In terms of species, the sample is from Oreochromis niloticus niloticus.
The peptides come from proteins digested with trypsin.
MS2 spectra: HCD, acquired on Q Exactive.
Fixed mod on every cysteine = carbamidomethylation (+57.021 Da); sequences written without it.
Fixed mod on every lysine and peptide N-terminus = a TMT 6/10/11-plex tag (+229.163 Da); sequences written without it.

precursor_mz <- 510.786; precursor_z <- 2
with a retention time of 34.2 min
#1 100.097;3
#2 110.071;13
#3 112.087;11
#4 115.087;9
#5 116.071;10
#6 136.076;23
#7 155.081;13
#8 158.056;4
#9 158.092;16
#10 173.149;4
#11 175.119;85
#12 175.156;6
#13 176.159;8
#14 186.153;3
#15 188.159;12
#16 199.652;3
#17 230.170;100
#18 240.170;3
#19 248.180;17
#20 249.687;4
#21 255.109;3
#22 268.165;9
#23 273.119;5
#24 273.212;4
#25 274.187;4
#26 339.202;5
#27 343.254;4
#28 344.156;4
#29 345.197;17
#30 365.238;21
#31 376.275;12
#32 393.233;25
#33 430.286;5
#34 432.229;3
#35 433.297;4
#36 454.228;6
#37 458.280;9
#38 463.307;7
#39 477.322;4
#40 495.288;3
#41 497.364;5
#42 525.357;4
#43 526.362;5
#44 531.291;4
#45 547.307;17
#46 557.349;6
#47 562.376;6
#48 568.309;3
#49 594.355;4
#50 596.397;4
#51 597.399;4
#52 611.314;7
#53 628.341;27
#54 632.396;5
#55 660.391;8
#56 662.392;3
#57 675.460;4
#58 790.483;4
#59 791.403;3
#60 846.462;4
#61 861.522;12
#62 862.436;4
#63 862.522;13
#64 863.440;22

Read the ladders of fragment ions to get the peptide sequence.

Precursor neutral mass is 1019.557 Da (m/z 510.786, charge state 2+).

The y-ion series, read from the C-terminus, with a start of 19.018 (water plus a proton):
y1 175.119: +156.101 = R
y? 531.291: +356.172 = an open gap
y? 628.341: +97.050 = P
Intact peptide (MH+) less the final y ion: 392.22 = Y with the terminal +229.16

b ions, from the N-terminus, starting at a proton (1.007):
b1 393.233: +392.226 = Y with the terminal +229.16
b3 547.307: +154.074 = a gap that fits G + P (order open)
b4 660.391: +113.084 = L/I
b? 846.462: +186.071 = a gap that fits W, or A + D, or E + G (order open)
Between the last b ion and the whole peptide (MH+ - H2O): 156.09 = R

Between the cleavages of b 547.307 and y 531.291, by the precursor mass: 57.03 = G

What the steps support is YPGL[186.071]R; they leave the rest open. L is written for L/I.

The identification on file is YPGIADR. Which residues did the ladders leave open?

The gap of 186.071 is AD, calculated 186.064.
Its calculated mass is 1019.560 Da, and the precursor gives 1019.557.

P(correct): 95%
Labelled peaks: 112.087 is imm(R-NH3); 136.076 is imm(Y); 158.092 is y1-NH3; 175.119 is y1; 230.170 is whole tag; 268.165 is internal PGI; 273.119 is y2-NH3; 339.202 is internal PGIA; 344.156 is y3-NH3; 365.238 is a1; 393.233 is b1; 454.228 is internal PGIAD; 531.291 is y5; 547.307 is b3; 611.314 is y6-NH3; 628.341 is y6; 632.396 is a4; 660.391 is b4; 846.462 is b6